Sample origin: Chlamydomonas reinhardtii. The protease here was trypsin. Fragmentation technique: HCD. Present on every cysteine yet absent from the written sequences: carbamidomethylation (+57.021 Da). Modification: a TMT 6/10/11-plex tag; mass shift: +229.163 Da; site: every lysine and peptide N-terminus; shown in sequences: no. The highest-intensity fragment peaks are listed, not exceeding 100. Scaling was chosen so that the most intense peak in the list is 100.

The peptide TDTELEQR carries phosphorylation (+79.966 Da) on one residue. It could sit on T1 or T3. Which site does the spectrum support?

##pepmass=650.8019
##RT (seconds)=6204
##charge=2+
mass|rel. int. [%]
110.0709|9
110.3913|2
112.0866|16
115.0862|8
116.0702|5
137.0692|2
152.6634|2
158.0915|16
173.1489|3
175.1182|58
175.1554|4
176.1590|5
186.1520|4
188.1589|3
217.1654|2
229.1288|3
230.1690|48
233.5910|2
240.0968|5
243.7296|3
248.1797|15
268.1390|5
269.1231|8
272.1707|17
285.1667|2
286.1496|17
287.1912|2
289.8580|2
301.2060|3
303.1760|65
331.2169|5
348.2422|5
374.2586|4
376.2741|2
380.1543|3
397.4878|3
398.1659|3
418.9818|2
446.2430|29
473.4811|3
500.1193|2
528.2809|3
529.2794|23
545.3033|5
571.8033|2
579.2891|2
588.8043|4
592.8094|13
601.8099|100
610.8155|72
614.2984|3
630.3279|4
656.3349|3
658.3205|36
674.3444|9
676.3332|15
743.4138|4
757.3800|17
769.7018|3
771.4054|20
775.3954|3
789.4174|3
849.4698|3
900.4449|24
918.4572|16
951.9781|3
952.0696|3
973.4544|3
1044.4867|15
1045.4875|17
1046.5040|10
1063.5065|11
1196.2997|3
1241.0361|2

It is on T3, making the peptide TDT[Phospho]ELEQR. For b1 at 331.2169 and b2 at 446.2430, T3 gives a match and placement on T1 gives none.

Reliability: 99%
Assignments:
prec-H3PO4++: 601.8099
y2: 303.1760
y1: 175.1182
whole tag: 230.1690
b4-H3PO4: 658.3205
b2: 446.2430
b6-H3PO4: 900.4449
b3-H3PO4: 529.2794
b5-H3PO4: 771.4054
y6-H3PO4: 757.3800
y2-NH3: 286.1496
Imm-R-NH3: 112.0866
y1-NH3: 158.0915
y5: 674.3444
y4: 545.3033
b1: 331.2169
y5-H2O: 656.3349
y4-NH3: 528.2809
y2-H2O: 285.1667